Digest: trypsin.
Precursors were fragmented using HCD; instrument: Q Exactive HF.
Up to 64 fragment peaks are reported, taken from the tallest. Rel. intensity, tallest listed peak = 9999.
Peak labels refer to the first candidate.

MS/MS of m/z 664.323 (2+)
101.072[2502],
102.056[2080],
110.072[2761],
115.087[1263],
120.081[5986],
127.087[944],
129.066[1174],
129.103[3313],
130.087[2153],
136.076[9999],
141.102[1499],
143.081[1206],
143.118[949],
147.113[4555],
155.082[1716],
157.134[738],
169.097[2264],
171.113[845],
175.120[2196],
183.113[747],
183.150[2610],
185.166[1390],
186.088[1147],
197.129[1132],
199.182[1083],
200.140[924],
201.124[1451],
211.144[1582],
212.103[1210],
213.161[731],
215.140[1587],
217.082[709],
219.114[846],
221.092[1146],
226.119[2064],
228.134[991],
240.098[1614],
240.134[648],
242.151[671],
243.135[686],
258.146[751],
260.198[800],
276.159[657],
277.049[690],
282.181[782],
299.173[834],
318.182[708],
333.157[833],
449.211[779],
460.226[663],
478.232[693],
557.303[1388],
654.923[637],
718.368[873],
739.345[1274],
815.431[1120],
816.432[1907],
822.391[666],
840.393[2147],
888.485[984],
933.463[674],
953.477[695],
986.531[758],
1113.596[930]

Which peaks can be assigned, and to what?
y(1) +K 147.11, y(2) +E 276.16, y(4) +AM 478.23, y(6) +FN 739.35, y(7) +T 840.39, y(8) +L 953.48, b(2) +YG 221.09, y(1)-18 129.10, y(1)-17 130.09, y(2)-18 258.15, y(4)-18 460.23, internal GGP 212.10, internal FNA 333.16, imm(E) 102.06, imm(F) 120.08, imm(Y) 136.08

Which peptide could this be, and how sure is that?
YGGPLTFNAMEK (99%)